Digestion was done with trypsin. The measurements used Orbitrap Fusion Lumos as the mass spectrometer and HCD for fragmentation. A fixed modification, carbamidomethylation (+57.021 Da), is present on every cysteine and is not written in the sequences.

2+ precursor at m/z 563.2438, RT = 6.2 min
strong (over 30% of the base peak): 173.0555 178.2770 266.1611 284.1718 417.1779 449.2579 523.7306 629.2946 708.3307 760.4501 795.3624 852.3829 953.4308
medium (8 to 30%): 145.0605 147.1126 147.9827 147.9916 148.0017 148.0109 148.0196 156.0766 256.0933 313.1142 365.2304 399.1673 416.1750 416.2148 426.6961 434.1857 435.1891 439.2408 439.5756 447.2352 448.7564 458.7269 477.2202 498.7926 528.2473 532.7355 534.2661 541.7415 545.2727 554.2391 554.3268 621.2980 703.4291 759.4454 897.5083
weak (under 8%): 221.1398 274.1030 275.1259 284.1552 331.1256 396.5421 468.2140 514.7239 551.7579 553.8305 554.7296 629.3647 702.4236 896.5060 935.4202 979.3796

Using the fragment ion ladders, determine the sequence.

Neutral mass 1124.473 Da (precursor m/z 563.2438, 2+).

y series, read from the C-terminus, starting from water plus a proton (19.018):
y1 147.1126: +128.0948 = K
y2 284.1718: +137.0592 = H
y3 447.2352: +163.0634 = Y
y4 534.2661: +87.0309 = S
y5 621.2980: +87.0319 = S
y6 708.3307: +87.0327 = S
y7 795.3624: +87.0317 = S
y8 852.3829: +57.0205 = G
y9 953.4308: +101.0479 = T
From the final y ion to the whole peptide (MH+): 172.05 = tentatively D + G, order unknown

b series (read from the N-terminus; start 1.007, a proton):
b(n) 173.0555: +172.0482 = tentatively D + G, order unknown
b(n) 274.1030: +101.0475 = T
b(n) 331.1256: +57.0226 = G
b(n) 979.3796: +648.2540 = a stretch that the mass alone does not identify
From the last b ion to the whole peptide (MH+ - H2O): 128.09 = K

The steps fix [gap 172.0482]TGSSSSYHK, where a mass stands for residues that they leave open.

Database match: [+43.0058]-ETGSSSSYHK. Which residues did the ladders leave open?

172.0482 = [+43.0058]-E (calculated 172.048)
Whole peptide: calculated 1124.473 Da, measured 1124.473.

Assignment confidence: probable, 90%
Matched peaks: 145.0605 [a1+] | 147.1126 [y1+] | 173.0555 [b1+] | 256.0933 [b2-H2O+] | 266.1611 [y2-H2O+] | 274.1030 [b2+] | 284.1718 [y2+] | 313.1142 [b3-H2O+] | 331.1256 [b3+] | 426.6961 [y8++] | 447.2352 [y3+] | 468.2140 [y9-H2O++] | 477.2202 [y9++] | 534.2661 [y4+] | 554.2391 [prec-H2O++] | 554.7296 [prec-NH3++] | 621.2980 [y5+] | 708.3307 [y6+] | 795.3624 [y7+] | 852.3829 [y8+] | 935.4202 [y9-H2O+] | 953.4308 [y9+] | 979.3796 [b9+]